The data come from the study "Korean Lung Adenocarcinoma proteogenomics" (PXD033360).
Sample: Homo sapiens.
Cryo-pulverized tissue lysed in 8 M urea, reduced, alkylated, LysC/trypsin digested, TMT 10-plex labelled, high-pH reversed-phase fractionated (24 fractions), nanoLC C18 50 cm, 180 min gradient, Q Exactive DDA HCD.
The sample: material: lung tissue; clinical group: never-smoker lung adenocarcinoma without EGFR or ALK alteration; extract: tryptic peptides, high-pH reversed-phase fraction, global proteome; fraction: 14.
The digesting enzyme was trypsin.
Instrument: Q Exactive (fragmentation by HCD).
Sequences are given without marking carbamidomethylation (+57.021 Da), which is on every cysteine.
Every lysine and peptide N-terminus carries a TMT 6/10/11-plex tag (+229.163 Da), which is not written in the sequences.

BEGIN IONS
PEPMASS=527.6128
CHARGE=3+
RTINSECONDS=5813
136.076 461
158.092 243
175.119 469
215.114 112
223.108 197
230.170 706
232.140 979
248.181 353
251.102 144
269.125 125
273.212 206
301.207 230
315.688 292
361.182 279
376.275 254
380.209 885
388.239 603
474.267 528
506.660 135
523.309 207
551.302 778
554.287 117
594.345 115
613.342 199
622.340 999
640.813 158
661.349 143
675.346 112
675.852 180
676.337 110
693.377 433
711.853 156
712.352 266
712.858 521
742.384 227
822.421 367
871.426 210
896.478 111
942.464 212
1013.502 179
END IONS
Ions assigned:
- y1 +R, 175.119
- y2 +G, 232.140
- y3 +E, 361.182
- y4 +I, 474.267
- y5^2 +R, 315.688
- y6^2 +E, 380.209
- y11^2, 640.813
- b1 +A, 301.207
- b2 +S, 388.239
- b3 +Y, 551.302
- b4 +A, 622.340
- b5 +A, 693.377
- b6 +E, 822.421
- b8^2 +ER, 554.287
- b10^2 +IE, 675.346
- y1-NH3, 158.092
- y2-NH3, 215.114
- y5-NH3, 613.342
- y6-NH3, 742.384
- y7-NH3, 871.426
- y8-NH3, 942.464
- y9-NH3, 1013.502
- a1, 273.212
- a3, 523.309
- a4, 594.345
- internal SY-CO, 223.108
- internal SY, 251.102
- Y immonium, 136.076
- intact tag, 230.170
- b10^2 13C, 675.852
Interpretation: ASYAAEERIEGR
Confidence in the match: very strong
Formula: C64[13C]4H110N19[15N]O23
Calculated mass: 1579.8157 Da
Precursor mass error: +0.5 ppm
Bond coverage: 11 of 11
Source protein: Vacuolar protein sorting-associated protein 16 homolog (VPS16, Q9H269)
Stretches of unproven order: none